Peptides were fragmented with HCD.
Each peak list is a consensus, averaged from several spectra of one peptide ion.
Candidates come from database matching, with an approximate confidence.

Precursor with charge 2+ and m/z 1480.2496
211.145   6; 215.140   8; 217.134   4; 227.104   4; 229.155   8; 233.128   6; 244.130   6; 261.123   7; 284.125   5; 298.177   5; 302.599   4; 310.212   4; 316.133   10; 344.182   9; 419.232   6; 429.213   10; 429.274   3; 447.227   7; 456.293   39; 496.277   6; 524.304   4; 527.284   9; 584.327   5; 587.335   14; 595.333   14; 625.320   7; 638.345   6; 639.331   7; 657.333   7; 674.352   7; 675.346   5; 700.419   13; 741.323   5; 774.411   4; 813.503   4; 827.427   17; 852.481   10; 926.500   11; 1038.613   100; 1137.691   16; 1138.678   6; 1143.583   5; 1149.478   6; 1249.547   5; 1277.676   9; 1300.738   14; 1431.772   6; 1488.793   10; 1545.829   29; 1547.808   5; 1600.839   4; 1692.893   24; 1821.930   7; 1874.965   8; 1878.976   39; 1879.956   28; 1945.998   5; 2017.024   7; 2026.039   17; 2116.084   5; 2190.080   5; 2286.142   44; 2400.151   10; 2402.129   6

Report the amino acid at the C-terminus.
Arginine, symbol R.

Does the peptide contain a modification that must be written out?
No, none to report.

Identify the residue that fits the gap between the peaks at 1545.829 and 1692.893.
The residue mass of phenylalanine (F) is 147.068, which matches the gap of 147.064.

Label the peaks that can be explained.
y9 1038.613
y20 2286.142
y4 456.293
y17 1878.976
y14 1545.829
y17 iso1 1879.956
y15 1692.893
y18 2026.039
y10 1137.691
y5 587.335
y11 1300.738
y6 700.419
b3-18 316.133
b4-18 429.213
y13 1488.793
y21 2400.151
int. TL 215.140
y16 1821.930
b6 674.352
b6-17 657.333
int. PY 261.123
b4 447.227
int. PY-28 233.128
y10 iso1 1138.678
a4 419.232
y12 1431.772
b6 iso1 675.346
int. PYFGEF 741.323
y20(2+) 1143.583
y7 813.503
int. TTLL 429.274

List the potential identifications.
MTTLLNPYFGEFGGMYVPQILMPALR (99%)

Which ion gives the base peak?
The signal at m/z 1038.613 corresponds to y9, namely the last 9 residues (PQILMPALR), charge 1+.

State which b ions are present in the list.
b4 and b6.